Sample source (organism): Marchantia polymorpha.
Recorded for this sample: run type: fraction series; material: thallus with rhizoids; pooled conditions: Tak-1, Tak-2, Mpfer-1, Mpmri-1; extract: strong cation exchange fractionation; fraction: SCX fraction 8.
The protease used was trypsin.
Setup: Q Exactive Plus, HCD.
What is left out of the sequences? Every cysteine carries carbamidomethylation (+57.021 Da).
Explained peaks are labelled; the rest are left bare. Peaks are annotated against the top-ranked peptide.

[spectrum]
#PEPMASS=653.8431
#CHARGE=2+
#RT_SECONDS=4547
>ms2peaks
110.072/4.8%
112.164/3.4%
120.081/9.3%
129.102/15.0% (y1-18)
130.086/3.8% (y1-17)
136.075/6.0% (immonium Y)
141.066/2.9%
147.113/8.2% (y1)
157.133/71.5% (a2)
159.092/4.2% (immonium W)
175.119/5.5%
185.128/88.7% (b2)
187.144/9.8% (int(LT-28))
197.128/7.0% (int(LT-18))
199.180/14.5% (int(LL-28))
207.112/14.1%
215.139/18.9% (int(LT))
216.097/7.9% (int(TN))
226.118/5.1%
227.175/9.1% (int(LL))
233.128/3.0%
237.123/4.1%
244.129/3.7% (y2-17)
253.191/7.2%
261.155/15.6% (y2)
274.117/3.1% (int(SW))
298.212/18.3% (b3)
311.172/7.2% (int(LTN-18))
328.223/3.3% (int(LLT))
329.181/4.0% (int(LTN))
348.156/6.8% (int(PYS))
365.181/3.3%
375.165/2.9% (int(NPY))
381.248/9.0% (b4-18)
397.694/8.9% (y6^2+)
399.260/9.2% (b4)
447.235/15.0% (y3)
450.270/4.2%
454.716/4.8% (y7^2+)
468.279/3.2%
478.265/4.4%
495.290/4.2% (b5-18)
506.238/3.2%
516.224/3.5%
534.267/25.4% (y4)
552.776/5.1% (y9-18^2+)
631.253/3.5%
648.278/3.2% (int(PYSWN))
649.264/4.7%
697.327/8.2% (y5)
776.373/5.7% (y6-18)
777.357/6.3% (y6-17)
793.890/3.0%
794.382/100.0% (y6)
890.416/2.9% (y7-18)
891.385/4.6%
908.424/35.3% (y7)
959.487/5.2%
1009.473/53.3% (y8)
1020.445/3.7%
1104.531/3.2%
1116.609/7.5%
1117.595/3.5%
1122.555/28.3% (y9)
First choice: ALLTNPYSWNK
Certainty: almost certain, 99%
Calculated monoisotopic mass: 1305.6717 Da | Mass error: -0.1 ppm | Matched intensity: 85% | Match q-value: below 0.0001 | Stretches of unproven order: A1-L2